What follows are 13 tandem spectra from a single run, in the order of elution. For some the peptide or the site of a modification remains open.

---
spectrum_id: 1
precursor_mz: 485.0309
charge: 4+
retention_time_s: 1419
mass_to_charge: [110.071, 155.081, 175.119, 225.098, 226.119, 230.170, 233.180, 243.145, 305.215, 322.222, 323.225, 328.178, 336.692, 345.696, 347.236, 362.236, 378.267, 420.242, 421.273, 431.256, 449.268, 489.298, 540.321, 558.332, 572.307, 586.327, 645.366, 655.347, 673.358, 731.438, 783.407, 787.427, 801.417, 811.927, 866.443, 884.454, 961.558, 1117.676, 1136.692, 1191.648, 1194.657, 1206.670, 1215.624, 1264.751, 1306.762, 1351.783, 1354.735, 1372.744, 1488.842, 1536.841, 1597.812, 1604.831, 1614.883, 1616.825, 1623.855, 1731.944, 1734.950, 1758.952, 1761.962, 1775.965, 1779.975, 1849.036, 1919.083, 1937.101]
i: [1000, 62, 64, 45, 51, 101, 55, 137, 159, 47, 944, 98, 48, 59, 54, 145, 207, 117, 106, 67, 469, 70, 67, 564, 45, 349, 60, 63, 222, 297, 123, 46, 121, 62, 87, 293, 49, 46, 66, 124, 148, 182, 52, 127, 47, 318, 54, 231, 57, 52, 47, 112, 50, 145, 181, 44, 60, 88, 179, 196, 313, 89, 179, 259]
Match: no confident match

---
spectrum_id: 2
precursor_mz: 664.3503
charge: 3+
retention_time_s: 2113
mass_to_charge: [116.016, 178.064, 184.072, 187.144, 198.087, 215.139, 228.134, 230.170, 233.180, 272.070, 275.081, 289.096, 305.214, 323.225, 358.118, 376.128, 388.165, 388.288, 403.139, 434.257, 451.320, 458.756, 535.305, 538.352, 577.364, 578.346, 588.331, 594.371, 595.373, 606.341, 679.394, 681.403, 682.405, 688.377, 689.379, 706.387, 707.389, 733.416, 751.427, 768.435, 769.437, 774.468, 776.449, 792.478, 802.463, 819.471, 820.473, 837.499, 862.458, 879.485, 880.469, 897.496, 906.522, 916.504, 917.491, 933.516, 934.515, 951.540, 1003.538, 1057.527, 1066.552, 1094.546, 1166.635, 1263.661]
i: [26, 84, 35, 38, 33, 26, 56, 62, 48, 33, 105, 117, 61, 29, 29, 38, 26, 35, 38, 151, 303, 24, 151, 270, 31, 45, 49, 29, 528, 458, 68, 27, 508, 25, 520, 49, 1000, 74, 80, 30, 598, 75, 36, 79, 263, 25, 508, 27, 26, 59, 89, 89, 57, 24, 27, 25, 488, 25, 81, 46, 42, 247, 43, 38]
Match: [TMTpro]-ETATLNC[Carbamidomethyl]QSSGSK[TMTpro], 90%
Calculated monoisotopic mass: 1990.0287 Da; Bond coverage: 12 of 12
Peak assignments: 187.144 is int(TL-CO), 215.139 is int(TL), 228.134 is int(LN), 275.081 is int(NC[Carbamidomethyl]), 289.096 is int(C[Carbamidomethyl]Q), 305.214 is intact tag, 358.118 is int(C[Carbamidomethyl]QS-H2O), 376.128 is int(C[Carbamidomethyl]QS), 388.165 is int(LNC[Carbamidomethyl]), 403.139 is int(NC[Carbamidomethyl]Q), 434.257 is b1, 451.320 is y1, 535.305 is b2, 538.352 is y2, 577.364 is y3-H2O, 578.346 is a3, 588.331 is b3-H2O, 595.373 is y3, 606.341 is b3, 679.394 is a4, 682.405 is y4, 689.379 is b4-H2O, 707.389 is b4, 751.427 is y5-H2O, 769.437 is y5, 792.478 is a5, 802.463 is b5-H2O, 820.473 is b5, 879.485 is y6-H2O, 880.469 is y6-NH3, 897.496 is y6, 906.522 is a6, 916.504 is b6-H2O, 917.491 is b6-NH3, 934.515 is b6, 1057.527 is y7, 1066.552 is a7, 1094.546 is b7

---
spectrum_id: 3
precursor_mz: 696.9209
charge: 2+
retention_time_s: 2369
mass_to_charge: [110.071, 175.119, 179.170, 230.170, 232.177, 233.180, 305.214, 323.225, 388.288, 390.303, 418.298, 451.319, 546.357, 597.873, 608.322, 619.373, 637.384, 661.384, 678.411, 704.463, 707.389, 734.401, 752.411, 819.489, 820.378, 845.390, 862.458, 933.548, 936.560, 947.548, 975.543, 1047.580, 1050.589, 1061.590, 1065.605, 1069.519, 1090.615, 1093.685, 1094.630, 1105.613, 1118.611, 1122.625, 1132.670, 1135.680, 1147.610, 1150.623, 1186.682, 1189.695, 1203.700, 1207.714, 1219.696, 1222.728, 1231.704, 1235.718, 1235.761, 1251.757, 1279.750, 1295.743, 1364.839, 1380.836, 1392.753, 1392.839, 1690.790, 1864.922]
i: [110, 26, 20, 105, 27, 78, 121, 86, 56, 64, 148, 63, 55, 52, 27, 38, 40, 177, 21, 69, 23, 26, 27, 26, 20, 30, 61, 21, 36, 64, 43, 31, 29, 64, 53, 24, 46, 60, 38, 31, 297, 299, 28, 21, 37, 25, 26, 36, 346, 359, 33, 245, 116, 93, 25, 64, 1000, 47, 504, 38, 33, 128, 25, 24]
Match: none found

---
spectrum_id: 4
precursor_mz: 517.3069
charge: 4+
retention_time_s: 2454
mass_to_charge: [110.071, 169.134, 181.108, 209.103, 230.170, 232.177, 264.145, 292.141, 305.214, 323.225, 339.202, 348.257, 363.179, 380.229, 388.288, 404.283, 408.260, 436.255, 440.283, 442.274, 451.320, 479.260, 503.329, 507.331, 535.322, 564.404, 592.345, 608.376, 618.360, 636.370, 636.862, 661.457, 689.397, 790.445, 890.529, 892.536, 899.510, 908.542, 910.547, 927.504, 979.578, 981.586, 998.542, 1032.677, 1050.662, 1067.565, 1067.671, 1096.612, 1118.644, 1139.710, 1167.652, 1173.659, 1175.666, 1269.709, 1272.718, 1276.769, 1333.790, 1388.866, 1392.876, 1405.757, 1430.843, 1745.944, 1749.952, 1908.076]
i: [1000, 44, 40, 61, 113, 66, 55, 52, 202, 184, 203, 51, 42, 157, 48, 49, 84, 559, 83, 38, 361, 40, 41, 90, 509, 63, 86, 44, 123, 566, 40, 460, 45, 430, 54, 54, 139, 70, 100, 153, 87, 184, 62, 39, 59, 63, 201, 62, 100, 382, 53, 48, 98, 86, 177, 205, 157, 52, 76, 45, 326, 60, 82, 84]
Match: no peptide assigned

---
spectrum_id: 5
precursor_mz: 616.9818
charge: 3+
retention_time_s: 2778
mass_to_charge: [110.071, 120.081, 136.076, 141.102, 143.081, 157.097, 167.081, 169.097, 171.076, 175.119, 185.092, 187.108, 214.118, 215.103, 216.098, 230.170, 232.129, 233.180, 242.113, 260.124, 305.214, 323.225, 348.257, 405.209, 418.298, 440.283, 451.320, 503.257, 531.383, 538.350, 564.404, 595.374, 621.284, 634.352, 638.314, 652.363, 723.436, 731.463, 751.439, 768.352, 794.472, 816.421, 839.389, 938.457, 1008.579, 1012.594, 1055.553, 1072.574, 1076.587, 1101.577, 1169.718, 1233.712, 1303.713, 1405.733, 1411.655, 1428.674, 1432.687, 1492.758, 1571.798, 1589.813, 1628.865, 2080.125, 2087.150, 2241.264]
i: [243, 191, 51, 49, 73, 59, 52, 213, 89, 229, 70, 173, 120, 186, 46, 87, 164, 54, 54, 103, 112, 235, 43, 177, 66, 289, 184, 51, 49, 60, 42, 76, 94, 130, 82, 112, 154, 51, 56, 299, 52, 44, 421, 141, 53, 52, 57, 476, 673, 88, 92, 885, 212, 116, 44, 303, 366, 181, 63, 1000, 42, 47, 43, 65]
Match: unassigned

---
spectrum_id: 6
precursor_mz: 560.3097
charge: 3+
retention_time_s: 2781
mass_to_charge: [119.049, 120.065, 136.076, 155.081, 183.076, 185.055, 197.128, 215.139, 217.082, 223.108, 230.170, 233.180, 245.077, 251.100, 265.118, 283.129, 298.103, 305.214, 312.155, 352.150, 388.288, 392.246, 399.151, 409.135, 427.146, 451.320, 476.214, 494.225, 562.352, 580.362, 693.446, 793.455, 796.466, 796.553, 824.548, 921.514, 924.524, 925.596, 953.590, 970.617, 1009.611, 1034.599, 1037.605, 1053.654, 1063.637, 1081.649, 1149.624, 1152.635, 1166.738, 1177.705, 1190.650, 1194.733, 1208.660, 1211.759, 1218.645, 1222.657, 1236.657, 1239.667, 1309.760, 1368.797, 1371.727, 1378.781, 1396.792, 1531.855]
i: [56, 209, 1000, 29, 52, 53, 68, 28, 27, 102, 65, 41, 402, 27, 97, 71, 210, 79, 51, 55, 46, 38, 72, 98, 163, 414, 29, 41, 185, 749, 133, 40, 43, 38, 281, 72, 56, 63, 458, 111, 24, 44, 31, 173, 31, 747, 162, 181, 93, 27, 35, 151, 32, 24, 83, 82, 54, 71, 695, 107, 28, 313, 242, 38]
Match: no confident match

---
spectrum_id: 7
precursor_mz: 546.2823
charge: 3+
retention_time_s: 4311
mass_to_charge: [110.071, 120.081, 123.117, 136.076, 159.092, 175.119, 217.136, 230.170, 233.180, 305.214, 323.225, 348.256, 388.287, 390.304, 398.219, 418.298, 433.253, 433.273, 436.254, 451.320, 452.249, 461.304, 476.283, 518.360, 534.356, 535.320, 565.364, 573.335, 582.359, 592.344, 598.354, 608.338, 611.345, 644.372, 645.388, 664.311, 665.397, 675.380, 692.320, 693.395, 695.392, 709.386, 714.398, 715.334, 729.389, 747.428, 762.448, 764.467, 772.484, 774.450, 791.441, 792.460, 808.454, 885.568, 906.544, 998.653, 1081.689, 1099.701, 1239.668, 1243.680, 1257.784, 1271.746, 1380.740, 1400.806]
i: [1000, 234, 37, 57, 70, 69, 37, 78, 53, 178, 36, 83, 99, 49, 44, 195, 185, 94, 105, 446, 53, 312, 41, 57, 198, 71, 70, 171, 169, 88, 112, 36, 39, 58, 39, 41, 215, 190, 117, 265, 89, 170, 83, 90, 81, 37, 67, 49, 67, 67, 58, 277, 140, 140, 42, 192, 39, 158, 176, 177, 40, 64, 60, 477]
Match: unidentified

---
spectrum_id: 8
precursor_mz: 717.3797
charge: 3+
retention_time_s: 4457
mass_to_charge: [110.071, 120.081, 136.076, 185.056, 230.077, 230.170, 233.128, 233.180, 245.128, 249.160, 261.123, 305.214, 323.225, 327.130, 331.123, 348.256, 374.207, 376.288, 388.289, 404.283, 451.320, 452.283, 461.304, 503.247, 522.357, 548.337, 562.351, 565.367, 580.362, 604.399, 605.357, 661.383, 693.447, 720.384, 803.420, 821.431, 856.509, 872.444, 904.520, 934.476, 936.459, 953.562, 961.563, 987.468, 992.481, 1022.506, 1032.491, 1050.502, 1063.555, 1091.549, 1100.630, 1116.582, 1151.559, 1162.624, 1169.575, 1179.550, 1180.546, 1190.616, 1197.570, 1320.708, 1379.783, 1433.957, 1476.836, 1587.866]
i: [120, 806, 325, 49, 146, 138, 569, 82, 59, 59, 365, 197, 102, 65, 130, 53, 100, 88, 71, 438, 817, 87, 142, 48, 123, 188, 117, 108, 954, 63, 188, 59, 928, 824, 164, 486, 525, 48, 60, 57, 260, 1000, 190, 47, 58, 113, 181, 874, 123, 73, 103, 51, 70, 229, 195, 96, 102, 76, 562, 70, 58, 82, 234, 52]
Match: unassigned

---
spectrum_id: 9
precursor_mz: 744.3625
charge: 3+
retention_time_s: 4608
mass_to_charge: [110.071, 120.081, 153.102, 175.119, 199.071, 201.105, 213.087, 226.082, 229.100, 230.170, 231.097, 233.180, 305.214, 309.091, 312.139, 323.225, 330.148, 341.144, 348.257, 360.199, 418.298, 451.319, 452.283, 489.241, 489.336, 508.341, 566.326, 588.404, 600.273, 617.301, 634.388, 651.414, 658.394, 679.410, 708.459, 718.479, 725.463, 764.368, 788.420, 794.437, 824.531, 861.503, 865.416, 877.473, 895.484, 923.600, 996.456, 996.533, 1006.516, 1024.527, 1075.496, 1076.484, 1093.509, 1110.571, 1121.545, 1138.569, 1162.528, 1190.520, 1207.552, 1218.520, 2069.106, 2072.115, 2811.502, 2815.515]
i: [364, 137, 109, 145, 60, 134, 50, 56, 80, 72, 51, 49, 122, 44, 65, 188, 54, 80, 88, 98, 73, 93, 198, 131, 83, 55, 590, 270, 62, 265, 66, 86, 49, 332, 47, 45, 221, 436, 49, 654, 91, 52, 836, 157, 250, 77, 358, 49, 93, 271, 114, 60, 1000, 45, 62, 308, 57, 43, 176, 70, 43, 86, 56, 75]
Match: no peptide assigned

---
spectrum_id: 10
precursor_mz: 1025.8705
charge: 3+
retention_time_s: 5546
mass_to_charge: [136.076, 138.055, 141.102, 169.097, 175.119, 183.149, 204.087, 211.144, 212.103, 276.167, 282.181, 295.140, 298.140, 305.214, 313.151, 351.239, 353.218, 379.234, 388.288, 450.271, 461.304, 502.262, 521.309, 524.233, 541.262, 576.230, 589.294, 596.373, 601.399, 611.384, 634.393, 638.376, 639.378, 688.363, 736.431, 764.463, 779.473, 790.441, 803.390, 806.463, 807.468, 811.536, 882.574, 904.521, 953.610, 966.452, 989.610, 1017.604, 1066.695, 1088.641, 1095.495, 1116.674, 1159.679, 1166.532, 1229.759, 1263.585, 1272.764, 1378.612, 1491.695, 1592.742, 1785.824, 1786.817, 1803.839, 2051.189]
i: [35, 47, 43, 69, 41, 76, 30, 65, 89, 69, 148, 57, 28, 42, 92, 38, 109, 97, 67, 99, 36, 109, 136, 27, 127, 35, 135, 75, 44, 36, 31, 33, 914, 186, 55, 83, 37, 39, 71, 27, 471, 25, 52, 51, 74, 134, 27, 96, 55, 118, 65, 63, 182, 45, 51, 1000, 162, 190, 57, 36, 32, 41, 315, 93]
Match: no confident match

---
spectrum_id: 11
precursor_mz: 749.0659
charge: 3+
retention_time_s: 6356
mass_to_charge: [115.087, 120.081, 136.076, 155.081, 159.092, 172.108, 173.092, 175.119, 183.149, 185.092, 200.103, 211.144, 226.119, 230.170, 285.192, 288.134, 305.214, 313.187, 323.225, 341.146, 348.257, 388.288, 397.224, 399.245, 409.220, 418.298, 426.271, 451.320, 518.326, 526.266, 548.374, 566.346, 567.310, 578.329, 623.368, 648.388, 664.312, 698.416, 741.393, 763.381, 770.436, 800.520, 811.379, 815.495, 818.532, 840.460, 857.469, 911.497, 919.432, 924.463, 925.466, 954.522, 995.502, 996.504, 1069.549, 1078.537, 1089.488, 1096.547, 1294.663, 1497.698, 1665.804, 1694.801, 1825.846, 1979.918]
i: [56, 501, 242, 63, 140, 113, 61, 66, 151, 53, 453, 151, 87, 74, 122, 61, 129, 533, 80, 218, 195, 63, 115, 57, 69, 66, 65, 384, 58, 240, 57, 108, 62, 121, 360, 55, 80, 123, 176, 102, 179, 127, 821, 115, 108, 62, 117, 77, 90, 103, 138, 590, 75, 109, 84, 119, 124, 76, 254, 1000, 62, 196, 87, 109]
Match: not identified

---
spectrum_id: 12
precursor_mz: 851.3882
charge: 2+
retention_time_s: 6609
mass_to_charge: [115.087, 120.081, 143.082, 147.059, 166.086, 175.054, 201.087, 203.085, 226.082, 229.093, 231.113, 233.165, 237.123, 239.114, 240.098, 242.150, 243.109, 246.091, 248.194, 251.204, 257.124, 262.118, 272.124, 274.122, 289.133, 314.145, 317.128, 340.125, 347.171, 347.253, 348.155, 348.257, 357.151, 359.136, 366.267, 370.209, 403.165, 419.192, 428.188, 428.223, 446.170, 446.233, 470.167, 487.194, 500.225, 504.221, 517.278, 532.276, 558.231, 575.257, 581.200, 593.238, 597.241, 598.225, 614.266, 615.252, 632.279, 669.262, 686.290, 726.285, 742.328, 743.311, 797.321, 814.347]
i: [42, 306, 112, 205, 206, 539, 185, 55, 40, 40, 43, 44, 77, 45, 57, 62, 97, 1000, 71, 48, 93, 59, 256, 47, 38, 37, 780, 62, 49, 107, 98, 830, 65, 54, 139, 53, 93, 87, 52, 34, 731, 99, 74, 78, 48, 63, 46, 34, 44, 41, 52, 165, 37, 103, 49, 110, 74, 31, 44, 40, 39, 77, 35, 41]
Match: no peptide assigned

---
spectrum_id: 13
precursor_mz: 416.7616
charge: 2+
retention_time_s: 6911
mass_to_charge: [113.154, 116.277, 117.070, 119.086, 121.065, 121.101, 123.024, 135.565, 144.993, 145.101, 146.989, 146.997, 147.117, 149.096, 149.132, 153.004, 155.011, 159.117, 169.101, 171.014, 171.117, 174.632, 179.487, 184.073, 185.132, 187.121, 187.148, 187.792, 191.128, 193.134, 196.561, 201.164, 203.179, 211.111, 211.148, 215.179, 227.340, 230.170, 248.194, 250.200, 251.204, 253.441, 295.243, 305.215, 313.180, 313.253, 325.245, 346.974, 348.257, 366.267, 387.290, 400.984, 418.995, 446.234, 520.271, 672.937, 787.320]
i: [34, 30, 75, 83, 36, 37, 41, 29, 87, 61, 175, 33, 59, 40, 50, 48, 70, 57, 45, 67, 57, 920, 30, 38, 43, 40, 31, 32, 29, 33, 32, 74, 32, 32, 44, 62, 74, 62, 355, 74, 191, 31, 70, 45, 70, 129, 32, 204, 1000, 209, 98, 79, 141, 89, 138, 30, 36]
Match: unidentified

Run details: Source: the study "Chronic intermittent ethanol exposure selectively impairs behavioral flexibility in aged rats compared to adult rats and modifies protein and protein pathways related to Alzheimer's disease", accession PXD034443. Sample source (organism): Rattus norvegicus. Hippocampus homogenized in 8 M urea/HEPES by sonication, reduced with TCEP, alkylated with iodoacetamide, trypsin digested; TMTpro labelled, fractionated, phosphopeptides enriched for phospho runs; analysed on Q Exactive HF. Digestion: trypsin. The experiment used Q Exactive HF as its mass spectrometer.